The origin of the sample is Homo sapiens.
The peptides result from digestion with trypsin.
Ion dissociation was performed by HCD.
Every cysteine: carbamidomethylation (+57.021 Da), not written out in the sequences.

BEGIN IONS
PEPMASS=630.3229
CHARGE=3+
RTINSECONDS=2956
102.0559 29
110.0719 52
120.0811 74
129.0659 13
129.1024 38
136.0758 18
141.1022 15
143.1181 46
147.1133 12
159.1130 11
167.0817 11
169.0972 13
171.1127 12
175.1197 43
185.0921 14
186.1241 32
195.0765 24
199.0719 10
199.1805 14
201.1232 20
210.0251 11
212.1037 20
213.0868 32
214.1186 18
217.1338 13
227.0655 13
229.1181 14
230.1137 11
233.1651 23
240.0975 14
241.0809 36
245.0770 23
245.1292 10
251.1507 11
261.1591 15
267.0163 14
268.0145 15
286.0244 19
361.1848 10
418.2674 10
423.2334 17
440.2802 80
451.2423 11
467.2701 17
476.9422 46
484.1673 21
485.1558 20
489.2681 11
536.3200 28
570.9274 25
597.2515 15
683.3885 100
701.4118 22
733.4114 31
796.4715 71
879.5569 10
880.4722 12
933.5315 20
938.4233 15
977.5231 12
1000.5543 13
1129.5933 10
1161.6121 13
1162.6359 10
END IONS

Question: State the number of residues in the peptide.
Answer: It has 15 residues.

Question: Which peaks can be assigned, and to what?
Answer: imm E (102.0559), imm H (110.0719), imm F (120.0811), y1 (175.1197), a2 (230.1137), b2-H2O (240.0975), b2-NH3 (241.0809), y3 (423.2334), y7^2+ (467.2701), b4-H2O (484.1673), b4-NH3 (485.1558), y4 (536.3200), b5-H2O (597.2515), y5 (683.3885), y6 (796.4715), y7 (933.5315), b8-H2O (938.4233), y9 (1161.6121)

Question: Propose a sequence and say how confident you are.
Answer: QEEDLLNNHIFLFTR (very high)

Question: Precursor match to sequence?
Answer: The theoretical value, m/z 630.3232, yields a relative error of -0.6 ppm.

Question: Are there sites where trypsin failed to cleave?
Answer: No, none.